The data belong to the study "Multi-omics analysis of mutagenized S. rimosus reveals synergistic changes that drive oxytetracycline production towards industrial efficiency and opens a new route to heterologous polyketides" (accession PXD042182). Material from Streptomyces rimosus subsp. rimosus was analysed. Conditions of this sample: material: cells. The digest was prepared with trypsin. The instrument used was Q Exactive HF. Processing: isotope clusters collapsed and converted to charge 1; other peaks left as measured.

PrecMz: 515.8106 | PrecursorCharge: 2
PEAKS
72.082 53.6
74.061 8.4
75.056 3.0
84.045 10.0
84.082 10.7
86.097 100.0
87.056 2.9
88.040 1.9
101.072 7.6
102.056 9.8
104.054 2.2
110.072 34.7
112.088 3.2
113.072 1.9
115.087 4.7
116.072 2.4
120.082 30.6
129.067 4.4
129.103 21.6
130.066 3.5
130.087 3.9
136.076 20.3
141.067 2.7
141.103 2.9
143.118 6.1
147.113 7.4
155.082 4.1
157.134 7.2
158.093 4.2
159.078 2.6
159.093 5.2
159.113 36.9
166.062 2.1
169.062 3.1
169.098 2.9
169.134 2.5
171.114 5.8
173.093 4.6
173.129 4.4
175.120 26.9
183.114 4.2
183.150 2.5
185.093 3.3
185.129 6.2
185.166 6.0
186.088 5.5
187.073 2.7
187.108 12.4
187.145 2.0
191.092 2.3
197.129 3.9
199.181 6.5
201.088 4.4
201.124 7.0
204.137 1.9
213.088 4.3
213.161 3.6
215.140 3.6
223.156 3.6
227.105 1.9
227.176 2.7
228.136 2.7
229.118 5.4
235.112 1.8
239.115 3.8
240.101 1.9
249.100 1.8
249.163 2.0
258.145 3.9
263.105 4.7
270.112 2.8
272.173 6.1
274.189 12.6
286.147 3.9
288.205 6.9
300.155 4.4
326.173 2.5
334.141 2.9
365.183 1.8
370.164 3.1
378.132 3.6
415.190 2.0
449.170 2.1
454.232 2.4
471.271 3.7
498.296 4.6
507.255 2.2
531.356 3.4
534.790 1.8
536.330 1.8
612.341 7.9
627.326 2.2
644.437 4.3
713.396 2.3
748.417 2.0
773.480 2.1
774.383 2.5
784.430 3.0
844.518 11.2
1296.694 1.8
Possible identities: {"SVAEISALLK": "very strong"}
Modified residues: none; Molecular formula: C46H83N11O15; Calculated mass: 1029.6070 Da; Precursor mass error: -0.4 ppm; Share of listed intensity explained: 42%; Organism: Streptomyces rimosus; Observed mass: 1029.607 Da
Interpreted peaks: 72.082 is immonium V | 84.045 is immonium E-18 | 84.082 is immonium K-17 | 86.097 is immonium L/I | 102.056 is immonium E | 129.103 is y1-18 | 130.087 is y1-17 | 147.113 is y1 | 159.113 is a2 | 169.098 is b2-18 | 187.108 is b2 | 258.145 is b3 | 300.155 is internal VAE | 531.356 is y5 | 644.437 is y6 | 773.480 is y7 | 844.518 is y8